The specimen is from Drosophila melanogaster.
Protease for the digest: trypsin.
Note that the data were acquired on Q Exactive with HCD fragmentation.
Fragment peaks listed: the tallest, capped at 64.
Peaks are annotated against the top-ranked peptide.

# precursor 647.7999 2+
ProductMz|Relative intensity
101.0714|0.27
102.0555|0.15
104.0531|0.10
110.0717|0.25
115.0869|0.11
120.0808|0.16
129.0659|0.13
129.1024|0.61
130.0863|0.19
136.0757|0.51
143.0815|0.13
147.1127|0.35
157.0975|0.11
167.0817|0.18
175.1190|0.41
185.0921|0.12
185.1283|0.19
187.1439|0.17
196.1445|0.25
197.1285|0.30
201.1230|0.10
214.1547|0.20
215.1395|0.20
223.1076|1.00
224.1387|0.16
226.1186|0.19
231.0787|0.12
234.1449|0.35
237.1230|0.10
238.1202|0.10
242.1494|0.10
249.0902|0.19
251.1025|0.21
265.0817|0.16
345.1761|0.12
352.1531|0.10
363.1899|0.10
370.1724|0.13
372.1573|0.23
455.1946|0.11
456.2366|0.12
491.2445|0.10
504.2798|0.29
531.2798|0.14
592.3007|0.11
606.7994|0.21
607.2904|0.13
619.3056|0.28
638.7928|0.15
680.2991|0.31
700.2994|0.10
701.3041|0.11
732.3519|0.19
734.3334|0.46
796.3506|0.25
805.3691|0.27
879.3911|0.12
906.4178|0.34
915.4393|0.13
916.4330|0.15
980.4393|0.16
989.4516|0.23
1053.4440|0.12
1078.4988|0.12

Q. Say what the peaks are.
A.
- a1, 101.0714
- immonium E, 102.0555
- immonium M, 104.0531
- y1, 175.1190
- a2, 214.1547
- b2-H2O, 224.1387
- b2, 242.1494
- b3-NH3, 372.1573
- y4, 504.2798
- y5, 619.3056
- prec-H2O 2+, 638.7928
- y6, 734.3334
- y7, 805.3691
- y8, 906.4178
- y9-CH4SO, 989.4516
- y9, 1053.4440

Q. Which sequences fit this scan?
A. QLM(ox)TAN(deam)DSLER (99%)

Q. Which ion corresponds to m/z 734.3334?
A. Assignment for m/z 734.3334: y6, i.e. the last 6 residues (NDSLER), charge 1+.

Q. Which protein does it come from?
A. IP13307p (CG15415, Q4V527), residues 319 to 329 (not unique: other genes encoding it, 1).